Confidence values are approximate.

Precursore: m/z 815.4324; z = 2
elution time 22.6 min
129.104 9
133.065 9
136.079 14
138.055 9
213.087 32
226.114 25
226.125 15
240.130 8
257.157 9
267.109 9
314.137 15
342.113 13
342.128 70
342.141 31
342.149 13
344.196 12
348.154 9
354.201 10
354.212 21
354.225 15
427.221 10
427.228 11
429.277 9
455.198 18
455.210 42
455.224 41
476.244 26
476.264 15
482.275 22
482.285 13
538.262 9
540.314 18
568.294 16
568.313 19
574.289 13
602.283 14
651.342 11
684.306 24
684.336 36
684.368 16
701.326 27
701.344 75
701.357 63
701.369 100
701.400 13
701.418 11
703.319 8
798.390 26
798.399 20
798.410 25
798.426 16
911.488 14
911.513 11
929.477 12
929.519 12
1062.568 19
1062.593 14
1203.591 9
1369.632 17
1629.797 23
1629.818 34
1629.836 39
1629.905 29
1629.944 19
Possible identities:
1. IPDEIFTIPQKQSN, probability 0.85
2. none of these, probability 0.15
Mods: none | Mass error: +5.7 ppm | Organism: Homo sapiens | Precursor neutral mass: 1628.850 Da
Fragment assignments:
129.104 9 unassigned
133.065 9 unassigned
136.079 14 unassigned
138.055 9 unassigned
213.087 32 unassigned
226.114 25 unassigned
226.125 15 unassigned
240.130 8 unassigned
257.157 9 unassigned
267.109 9 unassigned
314.137 15 unassigned
342.113 13 unassigned
342.128 70 unassigned
342.141 31 unassigned
342.149 13 unassigned
344.196 12 unassigned
348.154 9 y3+
354.201 10 unassigned
354.212 21 unassigned
354.225 15 unassigned
427.221 10 a4+
427.228 11 unassigned
429.277 9 unassigned
455.198 18 unassigned
455.210 42 b4+
455.224 41 unassigned
476.244 26 y4+
476.264 15 unassigned
482.275 22 unassigned
482.285 13 unassigned
538.262 9 unassigned
540.314 18 unassigned
568.294 16 b5+
568.313 19 unassigned
574.289 13 unassigned
602.283 14 unassigned
651.342 11 unassigned
684.306 24 unassigned
684.336 36 y6-NH3+
684.368 16 unassigned
701.326 27 unassigned
701.344 75 unassigned
701.357 63 y6+
701.369 100 unassigned
701.400 13 unassigned
701.418 11 unassigned
703.319 8 unassigned
798.390 26 unassigned
798.399 20 b7-H2O+
798.410 25 unassigned
798.426 16 unassigned
911.488 14 b8-H2O+
911.513 11 unassigned
929.477 12 unassigned
929.519 12 unassigned
1062.568 19 y9+
1062.593 14 unassigned
1203.591 9 unassigned
1369.632 17 unassigned
1629.797 23 unassigned
1629.818 34 unassigned
1629.836 39 parent+
1629.905 29 unassigned
1629.944 19 unassigned

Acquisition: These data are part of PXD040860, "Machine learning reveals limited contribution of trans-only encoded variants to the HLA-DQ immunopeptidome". The biological source of the sample is Homo sapiens. Sample details: run type: fraction series; strain: IHW09072; material: HLA-homozygous B lymphoblastoid cells; medium: RPMI with 15% fetal bovine serum and sodium pyruvate; extract: HLA-DQ-bound peptides (SPVL3 antibody affinity eluate); fraction: RP-HPLC fraction 22. The analysis was done without digesting the sample with a protease. MS used: TripleTOF 5600.